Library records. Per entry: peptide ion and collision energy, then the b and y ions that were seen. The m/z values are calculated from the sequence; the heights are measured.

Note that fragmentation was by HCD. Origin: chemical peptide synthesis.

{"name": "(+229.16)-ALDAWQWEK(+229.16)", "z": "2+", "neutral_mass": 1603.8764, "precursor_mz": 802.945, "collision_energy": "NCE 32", "moz": [301.2073, 376.2757, 414.2914, 505.3183, 529.3184, 600.3555, 691.3976, 786.4348, 819.4562, 914.4933, 1005.5355, 1076.5726, 1100.5726, 1191.5996, 1229.6152, 1304.6836], "height": [36, 47, 21, 27, 100, 37, 43, 26, 26, 35, 20, 46, 11, 15, 14, 11], "assignment": ["b1", "y1", "b2", "y2", "b3", "b4", "y3", "b5", "y4", "b6", "y5", "y6", "b7", "y7", "b8", "y8"]}

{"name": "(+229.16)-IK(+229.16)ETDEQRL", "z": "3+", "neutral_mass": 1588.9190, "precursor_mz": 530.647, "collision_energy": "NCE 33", "moz": [132.1019, 288.2030, 343.2543, 350.7597, 415.2810, 416.2616, 465.8049, 523.3184, 545.3042, 587.8396, 624.3433, 651.8689, 761.3788, 890.4214], "height": [5, 2, 7, 8, 21, 50, 9, 100, 29, 71, 9, 12, 3, 1], "assignment": ["y1", "y2", "b1", "b2++", "b3++", "y3", "b4++", "b5++", "y4", "b6++", "y8++", "b7++", "y6", "y7"]}

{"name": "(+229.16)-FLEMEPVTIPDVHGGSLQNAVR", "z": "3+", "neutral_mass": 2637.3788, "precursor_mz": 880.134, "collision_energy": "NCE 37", "moz": [175.1190, 377.2386, 459.2674, 490.3227, 519.7756, 569.3098, 587.3260, 619.3653, 626.8233, 675.3497, 700.4100, 731.8917, 750.4058, 787.4421, 844.4636, 879.4484, 880.4761, 901.4850, 976.5011, 1038.5439, 1075.5696, 1137.6123, 1176.6172, 1252.6393, 1289.7013, 1349.6920, 1462.7761], "height": [11, 8, 3, 11, 38, 8, 3, 33, 2, 16, 3, 2, 26, 6, 12, 100, 91, 56, 5, 20, 7, 9, 11, 3, 3, 29, 2], "assignment": ["y1", "b1", "y4", "b2", "y10++", "y11++", "y5", "b3", "y12++", "y13++", "y6", "y14++", "b4", "y7", "y8", "b5", "y17++", "y9", "b6", "y10", "b7", "y11", "b8", "y12", "b9", "y13", "y14"]}

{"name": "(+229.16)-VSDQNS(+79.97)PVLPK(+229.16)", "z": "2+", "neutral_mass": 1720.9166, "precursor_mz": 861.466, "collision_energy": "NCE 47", "moz": [329.2386, 376.2757, 416.2707, 473.3285, 531.2976, 532.2911, 586.4125, 659.3562, 773.3991, 782.5338], "height": [30, 36, 12, 100, 67, 9, 13, 15, 20, 6], "assignment": ["b1", "y1", "b2", "y2", "b3", "y7++", "y3", "b4", "b5", "y5"]}

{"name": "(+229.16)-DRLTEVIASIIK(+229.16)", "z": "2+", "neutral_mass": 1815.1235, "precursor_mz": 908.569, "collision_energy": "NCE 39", "moz": [345.1971, 376.2757, 489.3598, 501.2982, 528.8162, 564.3347, 602.4438, 607.8508, 664.3928, 689.4759, 736.4741, 760.5130, 844.4726, 873.5970, 972.6655, 1214.6942, 1327.7783, 1440.8623], "height": [9, 100, 39, 15, 6, 7, 8, 11, 7, 15, 66, 16, 19, 11, 11, 6, 9, 9], "assignment": ["b1", "y1", "y2", "b2", "b7++", "b8++", "y3", "b9++", "b10++", "y4", "y11++", "y5", "b5", "y6", "y7", "b9", "b10", "b11"]}

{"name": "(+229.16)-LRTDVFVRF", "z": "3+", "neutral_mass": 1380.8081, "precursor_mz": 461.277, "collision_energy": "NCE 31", "moz": [166.0863, 250.1813, 300.7052, 322.1874, 343.2543, 358.2186, 407.7528, 421.2558, 481.2870, 530.8213, 568.3242, 667.3926, 715.4300, 782.4196, 814.4984, 883.4672, 961.5668], "height": [7, 9, 2, 4, 5, 100, 12, 27, 37, 22, 43, 53, 2, 8, 1, 7, 6], "assignment": ["y1", "b2++", "b3++", "y2", "b1", "b4++", "b5++", "y3", "b6++", "b7++", "y4", "y5", "b4", "y6", "b5", "y7", "b6"]}

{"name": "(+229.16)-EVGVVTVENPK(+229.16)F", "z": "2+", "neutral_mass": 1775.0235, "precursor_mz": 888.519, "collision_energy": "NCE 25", "moz": [359.2128, 458.2812, 515.3027, 614.3711, 620.3969, 713.4395, 734.4398, 805.9796, 814.4872, 863.4824, 913.5556, 962.5508, 1042.5981, 1063.5985, 1156.6411, 1162.6670, 1318.7568, 1417.8252], "height": [50, 51, 16, 73, 83, 61, 48, 100, 35, 40, 27, 19, 25, 45, 27, 29, 25, 12], "assignment": ["b1", "b2", "b3", "b4", "y3", "b5", "y4", "b11++", "b6", "y5", "b7", "y6", "b8", "y7", "b9", "y8", "y10", "y11"]}

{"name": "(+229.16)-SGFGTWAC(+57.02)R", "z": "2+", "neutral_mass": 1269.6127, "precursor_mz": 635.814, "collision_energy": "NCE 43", "moz": [175.1190, 317.2022, 335.1496, 374.2237, 406.1867, 521.2921, 578.3136, 592.2661, 679.3613, 693.3137, 750.3351, 865.4406, 897.4036, 936.4777, 954.4250], "height": [100, 27, 16, 29, 18, 28, 52, 14, 85, 5, 12, 18, 3, 7, 10], "assignment": ["y1", "b1", "y2", "b2", "y3", "b3", "b4", "y4", "b5", "y5", "y6", "b6", "y7", "b7", "y8"]}

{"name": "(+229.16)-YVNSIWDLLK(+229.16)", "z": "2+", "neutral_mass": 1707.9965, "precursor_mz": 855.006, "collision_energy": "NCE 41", "moz": [376.2757, 393.2336, 489.3598, 492.3019, 602.4438, 606.3448, 693.3769, 717.4708, 806.4610, 903.5501, 992.5403, 1016.6342, 1103.6663, 1107.5673, 1217.7091, 1220.6512, 1316.7776, 1333.7354], "height": [74, 100, 32, 39, 47, 48, 60, 19, 27, 22, 6, 4, 5, 39, 4, 6, 3, 2], "assignment": ["y1", "b1", "y2", "b2", "y3", "b3", "b4", "y4", "b5", "y5", "b6", "y6", "y7", "b7", "y8", "b8", "y9", "b9"]}